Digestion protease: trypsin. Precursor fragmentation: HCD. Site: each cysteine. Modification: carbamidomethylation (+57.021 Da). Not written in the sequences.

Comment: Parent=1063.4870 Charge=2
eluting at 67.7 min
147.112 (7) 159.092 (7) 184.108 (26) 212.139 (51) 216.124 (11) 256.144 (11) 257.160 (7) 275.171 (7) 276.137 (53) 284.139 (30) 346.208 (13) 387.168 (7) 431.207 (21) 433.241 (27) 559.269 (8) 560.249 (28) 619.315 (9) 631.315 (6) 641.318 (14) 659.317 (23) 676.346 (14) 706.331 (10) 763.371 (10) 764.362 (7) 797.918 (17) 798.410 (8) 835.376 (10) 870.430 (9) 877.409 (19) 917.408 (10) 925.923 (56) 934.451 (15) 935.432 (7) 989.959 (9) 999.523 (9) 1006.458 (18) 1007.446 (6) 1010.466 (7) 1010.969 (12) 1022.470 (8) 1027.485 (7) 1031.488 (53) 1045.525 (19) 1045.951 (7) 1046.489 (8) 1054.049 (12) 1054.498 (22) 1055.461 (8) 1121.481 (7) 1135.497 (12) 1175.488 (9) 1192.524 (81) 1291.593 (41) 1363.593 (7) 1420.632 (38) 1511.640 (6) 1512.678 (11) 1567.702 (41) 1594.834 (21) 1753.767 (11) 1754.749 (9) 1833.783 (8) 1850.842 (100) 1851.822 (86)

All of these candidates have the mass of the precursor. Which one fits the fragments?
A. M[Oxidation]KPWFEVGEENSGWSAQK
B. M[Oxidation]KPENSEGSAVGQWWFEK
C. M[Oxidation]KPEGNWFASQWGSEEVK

A fits best. Matched b and y ion counts: 25 for A, 8 for B and 9 for C.

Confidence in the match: 99%
Matched peaks: {"147.112": "y1", "275.171": "y2", "346.208": "y3", "433.241": "y4", "619.315": "y5", "676.346": "y6", "763.371": "y7", "877.409": "y8", "1006.458": "y9", "1135.497": "y10", "1192.524": "y11", "1291.593": "y12", "1420.632": "y13", "1567.702": "y14", "1753.767": "y15", "1850.842": "y16", "925.923": "y16^2", "989.959": "y17^2", "276.137": "b2", "559.269": "b4", "706.331": "b5", "835.376": "b6", "934.451": "b7", "1363.593": "b11", "1851.822": "b16", "257.160": "y2-H2O", "659.317": "y6-NH3", "1175.488": "y11-NH3", "212.139": "b2-CH4SO", "917.408": "b7-NH3", "1833.783": "b16-H2O", "1031.488": "precursor-CH4SO^2", "1054.498": "precursor-H2O^2", "256.144": "internal PW-CO", "284.139": "internal PW", "431.207": "internal PWF", "560.249": "internal PWFE", "159.092": "W immonium"}